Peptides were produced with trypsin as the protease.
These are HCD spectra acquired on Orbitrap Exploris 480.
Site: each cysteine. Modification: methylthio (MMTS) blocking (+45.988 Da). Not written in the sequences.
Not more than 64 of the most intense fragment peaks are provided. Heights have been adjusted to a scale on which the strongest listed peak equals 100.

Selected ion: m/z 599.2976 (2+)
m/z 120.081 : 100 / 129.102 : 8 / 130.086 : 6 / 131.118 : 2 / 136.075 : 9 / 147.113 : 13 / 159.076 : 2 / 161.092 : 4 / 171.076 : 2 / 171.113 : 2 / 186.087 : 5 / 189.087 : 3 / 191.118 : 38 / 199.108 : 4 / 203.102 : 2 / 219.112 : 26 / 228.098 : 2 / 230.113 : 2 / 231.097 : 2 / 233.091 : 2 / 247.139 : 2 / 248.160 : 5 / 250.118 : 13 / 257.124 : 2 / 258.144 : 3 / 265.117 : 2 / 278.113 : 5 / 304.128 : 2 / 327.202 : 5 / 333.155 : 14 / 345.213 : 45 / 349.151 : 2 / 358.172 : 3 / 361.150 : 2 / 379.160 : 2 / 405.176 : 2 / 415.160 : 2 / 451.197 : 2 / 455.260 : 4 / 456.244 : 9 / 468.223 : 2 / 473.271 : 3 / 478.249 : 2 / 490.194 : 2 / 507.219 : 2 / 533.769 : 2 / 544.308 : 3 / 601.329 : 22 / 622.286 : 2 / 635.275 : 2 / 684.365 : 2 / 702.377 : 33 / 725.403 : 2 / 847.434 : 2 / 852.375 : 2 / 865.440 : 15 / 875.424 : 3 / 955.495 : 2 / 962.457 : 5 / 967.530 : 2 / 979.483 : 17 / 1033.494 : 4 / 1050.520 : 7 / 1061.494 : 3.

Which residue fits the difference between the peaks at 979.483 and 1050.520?
Gap 71.037: alanine (A), residue mass 71.037.

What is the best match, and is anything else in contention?
FANYTGAQPTK (99%)

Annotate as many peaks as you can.
120.081 [immonium F] | 345.213 [y3] | 191.118 [a2] | 702.377 [y7] | 219.112 [b2] | 601.329 [y6] | 979.483 [y9] | 865.440 [y8] | 333.155 [b3] | 147.113 [y1] | 250.118 [int NY-CO] | 456.244 [y4-NH3] | 136.075 [immonium Y] | 129.102 [y1-H2O] | 1050.520 [y10] | 130.086 [y1-NH3] | 962.457 [y9-NH3] | 248.160 [y2] | 278.113 [int NY] | 327.202 [y3-H2O] | 186.087 [int AN] | 455.260 [y4-H2O] | 199.108 [int PT] | 358.172 [int TGAQ] | 544.308 [y5] | 473.271 [y4] | 265.117 [int YT] | 230.113 [int TGA] | 257.124 [int GAQ] | 171.113 [int PT-CO] | 159.076 [int TG] | 684.365 [y7-H2O] | 847.434 [y8-H2O] | 361.150 [int NYT-H2O] | 379.160 [int NYT] | 349.151 [int ANY]

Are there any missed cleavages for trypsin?
No, none.